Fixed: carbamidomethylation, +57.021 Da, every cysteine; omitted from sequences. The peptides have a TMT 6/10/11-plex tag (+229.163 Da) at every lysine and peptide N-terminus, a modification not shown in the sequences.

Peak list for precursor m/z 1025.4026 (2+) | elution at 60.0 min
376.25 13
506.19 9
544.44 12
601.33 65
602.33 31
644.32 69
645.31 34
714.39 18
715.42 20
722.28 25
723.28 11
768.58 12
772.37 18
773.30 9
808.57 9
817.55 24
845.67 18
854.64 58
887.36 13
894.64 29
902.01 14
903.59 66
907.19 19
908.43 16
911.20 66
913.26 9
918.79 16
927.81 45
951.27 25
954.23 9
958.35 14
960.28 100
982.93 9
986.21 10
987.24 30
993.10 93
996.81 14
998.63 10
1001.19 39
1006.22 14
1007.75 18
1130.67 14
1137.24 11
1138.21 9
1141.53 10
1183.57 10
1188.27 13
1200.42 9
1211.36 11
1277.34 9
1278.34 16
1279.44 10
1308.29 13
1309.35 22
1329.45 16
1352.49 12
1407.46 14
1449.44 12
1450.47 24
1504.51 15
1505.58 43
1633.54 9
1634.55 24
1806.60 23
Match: M(ox)ESEGGADDS(ph)AEEGDLL (prob. 85%) or another sequence or form (prob. 15%)
Mods: oxidation on M1 and phosphorylation on S10; Chemical formula: C75[13C]4H126N18[15N]O40PS; Monoisotopic mass: 2048.7972 Da; Bond coverage: 6 of 16; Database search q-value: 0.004; Specificity: one end was not made by the enzyme; Order not fixed by the main ion series: M1-E2, S3-E4, G5-A7, S10-E12, G14-L17
Peak labels:
376.25 13 ?
506.19 9 b2+
544.44 12 ?
601.33 65 ?
602.33 31 ?
644.32 69 ?
645.31 34 ?
714.39 18 ?
715.42 20 ?
722.28 25 b4+
723.28 11 b4+ 13C
768.58 12 ?
772.37 18 ?
773.30 9 ?
808.57 9 ?
817.55 24 ?
845.67 18 ?
854.64 58 ?
887.36 13 ?
894.64 29 ?
902.01 14 ?
903.59 66 ?
907.19 19 b7+
908.43 16 ?
911.20 66 ?
913.26 9 y8+
918.79 16 ?
927.81 45 ?
951.27 25 ?
954.23 9 ?
958.35 14 ?
960.28 100 ?
982.93 9 ?
986.21 10 ?
987.24 30 ?
993.10 93 ?
996.81 14 ?
998.63 10 ?
1001.19 39 ?
1006.22 14 ?
1007.75 18 ?
1130.67 14 ?
1137.24 11 ?
1138.21 9 ?
1141.53 10 ?
1183.57 10 ?
1188.27 13 ?
1200.42 9 ?
1211.36 11 ?
1277.34 9 b11-H3PO4+
1278.34 16 ?
1279.44 10 ?
1308.29 13 ?
1309.35 22 ?
1329.45 16 ?
1352.49 12 ?
1407.46 14 ?
1449.44 12 ?
1450.47 24 ?
1504.51 15 b12+
1505.58 43 ?
1633.54 9 b13+
1634.55 24 ?
1806.60 23 ?

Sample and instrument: Sample from Homo sapiens. Conditions of this sample: strain: HEK293T; material: cells; extract: phosphopeptide enrichment (Fe-NTA); fraction: 1. Enzyme: trypsin. These are CID spectra acquired on Orbitrap Fusion Lumos. Fragment m/z values are accurate only to about 0.5.